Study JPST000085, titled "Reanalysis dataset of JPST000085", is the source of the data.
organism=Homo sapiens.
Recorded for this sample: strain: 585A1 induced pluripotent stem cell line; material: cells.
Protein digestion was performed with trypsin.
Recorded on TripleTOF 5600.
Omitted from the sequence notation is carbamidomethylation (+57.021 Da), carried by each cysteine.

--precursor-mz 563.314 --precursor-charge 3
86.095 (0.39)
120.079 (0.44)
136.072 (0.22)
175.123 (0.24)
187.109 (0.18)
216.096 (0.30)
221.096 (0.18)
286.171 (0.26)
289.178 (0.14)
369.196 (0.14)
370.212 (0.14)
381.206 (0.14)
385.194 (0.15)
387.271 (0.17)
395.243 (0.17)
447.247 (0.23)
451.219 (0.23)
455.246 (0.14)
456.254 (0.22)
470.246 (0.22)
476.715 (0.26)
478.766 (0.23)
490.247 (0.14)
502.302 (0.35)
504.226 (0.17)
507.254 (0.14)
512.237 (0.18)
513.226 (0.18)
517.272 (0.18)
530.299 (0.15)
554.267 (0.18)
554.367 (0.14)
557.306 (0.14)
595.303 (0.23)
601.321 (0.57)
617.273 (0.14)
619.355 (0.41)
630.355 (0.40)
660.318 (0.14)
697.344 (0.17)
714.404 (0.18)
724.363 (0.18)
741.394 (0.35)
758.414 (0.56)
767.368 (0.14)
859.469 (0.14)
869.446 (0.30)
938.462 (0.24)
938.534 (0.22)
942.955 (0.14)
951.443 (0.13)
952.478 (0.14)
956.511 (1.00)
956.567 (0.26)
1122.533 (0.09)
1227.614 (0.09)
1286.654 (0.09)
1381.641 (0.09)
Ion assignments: y3 +VLR (387.271); y4 +D (502.302); y5 +Q (630.355); y6 +Q (758.414); y7 +T (859.469); y8 +P (956.511); y8(2+) (478.766); b3 +IAT (286.171); b6 +LGY (619.355); y6-17 (741.394); y8-17(2+) (470.246); precursor-18(3+) (557.306); Imm-L/I (86.095)
Best hit: IATLGYLPTQQDVLR (confident)
Bonds covered: 8 of 14; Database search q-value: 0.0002; From protein: Guanine nucleotide-binding protein subunit alpha-11 (GNA11, P29992); Order not fixed by the main ion series: I1-T3, L4-Y6, V13-R15